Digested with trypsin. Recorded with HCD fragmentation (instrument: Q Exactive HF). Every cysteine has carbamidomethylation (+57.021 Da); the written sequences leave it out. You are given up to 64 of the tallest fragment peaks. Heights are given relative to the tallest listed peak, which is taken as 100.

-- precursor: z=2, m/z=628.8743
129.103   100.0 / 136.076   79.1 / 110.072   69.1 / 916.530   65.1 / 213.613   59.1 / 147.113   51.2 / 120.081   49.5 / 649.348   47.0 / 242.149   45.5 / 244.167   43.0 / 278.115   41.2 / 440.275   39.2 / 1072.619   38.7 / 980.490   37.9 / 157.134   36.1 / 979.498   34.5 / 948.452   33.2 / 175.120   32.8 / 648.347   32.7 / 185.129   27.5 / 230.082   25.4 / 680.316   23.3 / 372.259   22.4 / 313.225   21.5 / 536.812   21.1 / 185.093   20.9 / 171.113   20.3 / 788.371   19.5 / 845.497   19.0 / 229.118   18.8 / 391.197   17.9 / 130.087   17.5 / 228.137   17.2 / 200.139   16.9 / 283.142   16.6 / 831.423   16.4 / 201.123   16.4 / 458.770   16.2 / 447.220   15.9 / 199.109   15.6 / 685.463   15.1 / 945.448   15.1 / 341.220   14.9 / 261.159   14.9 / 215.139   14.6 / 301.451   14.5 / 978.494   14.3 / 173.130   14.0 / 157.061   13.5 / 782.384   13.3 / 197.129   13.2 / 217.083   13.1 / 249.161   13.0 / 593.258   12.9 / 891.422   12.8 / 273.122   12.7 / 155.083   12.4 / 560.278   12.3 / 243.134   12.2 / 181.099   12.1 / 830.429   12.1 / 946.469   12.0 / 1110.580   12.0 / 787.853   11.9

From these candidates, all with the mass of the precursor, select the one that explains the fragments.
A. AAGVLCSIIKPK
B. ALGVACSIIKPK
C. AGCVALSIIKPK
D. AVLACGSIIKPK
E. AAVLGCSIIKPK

The answer is ALGVACSIIKPK, option B.

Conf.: 0.99
Matched peaks: y1-H2O+ (129.103); y1-NH3+ (130.087); y1+ (147.113); a2+ (157.134); b2+ (185.129); int GVA (228.137); b3+ (242.149); y2+ (244.167); a4+ (313.225); b4+ (341.220); y3+ (372.259); y8++ (458.770); y10++ (536.812); y6+ (685.463); y7+ (845.497); y8+ (916.530); y10+ (1072.619)